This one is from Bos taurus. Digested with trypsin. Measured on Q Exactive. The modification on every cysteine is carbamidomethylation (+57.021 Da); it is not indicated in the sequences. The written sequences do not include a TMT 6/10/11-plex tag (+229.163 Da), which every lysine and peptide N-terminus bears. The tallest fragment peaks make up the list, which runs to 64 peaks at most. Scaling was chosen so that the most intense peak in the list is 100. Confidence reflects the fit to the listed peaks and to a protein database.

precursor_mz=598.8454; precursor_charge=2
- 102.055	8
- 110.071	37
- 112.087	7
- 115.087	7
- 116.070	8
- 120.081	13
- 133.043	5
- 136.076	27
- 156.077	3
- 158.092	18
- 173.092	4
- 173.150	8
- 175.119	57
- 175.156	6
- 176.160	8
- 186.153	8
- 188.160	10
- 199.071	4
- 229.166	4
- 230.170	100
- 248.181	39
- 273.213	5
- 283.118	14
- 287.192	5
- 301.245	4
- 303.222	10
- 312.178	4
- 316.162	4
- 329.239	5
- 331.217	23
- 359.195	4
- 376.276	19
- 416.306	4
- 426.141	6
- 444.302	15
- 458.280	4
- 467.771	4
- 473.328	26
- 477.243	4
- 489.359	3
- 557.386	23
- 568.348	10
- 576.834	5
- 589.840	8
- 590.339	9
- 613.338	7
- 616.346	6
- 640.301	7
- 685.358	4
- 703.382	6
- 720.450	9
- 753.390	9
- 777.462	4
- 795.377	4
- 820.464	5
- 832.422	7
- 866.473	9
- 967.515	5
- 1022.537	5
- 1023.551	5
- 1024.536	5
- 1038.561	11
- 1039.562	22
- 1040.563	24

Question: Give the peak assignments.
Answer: 175.119 [y1 +R] | 477.243 [y5] | 640.301 [y6 +Y] | 753.390 [y7 +I] | 866.473 [y8 +I] | 331.217 [b1 +T] | 444.302 [b2 +I] | 557.386 [b3 +I] | 720.450 [b4 +Y] | 158.092 [y1-NH3] | 316.162 [y3-NH3] | 303.222 [a1] | 416.306 [a2] | 589.840 [precursor-H2O²⁺] | 112.087 [immonium R-NH3] | 136.076 [immonium Y] | 230.170 [intact tag] | 590.339 [precursor-H2O²⁺ isotope]

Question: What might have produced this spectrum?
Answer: TIIYGSTGR (prob. 85%); CSYLLRR (prob. 10%)
The evidence is split between these peptides.

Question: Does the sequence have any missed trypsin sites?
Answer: It has none.

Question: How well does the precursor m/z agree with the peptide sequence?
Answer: By calculation the m/z is 598.8455, which means an error of -0.1 ppm.

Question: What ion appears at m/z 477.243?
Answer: What appears at m/z 477.243 is y5, namely the last 5 residues (GSTGR), charge 1+.

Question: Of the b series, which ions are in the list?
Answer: b1, b2, b3 and b4.